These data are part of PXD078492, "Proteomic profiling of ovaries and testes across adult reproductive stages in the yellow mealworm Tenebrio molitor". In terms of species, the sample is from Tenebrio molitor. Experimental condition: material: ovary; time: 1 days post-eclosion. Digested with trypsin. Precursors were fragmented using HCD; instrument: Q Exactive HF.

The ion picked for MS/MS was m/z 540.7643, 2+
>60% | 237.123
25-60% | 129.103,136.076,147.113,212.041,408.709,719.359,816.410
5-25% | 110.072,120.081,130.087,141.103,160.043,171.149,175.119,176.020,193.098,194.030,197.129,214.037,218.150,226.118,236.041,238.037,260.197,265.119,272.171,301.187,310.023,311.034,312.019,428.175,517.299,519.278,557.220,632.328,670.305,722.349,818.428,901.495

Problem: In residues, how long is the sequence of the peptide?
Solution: The peptide is 9 residues long.

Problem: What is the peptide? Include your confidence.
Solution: TYPSDQEIK
Assignment confidence: very strong
Close rivals: -

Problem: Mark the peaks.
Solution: y1-H2O (129.103), y1-NH3 (130.087), Imm-Y (136.076), y1 (147.113), a2 (237.123), y2 (260.197), b2 (265.119), y7++ (408.709), int PSDQ (428.175), y4 (517.299), int PSDQE (557.220), y5 (632.328), int PSDQEI (670.305), y6 (719.359), y7 (816.410)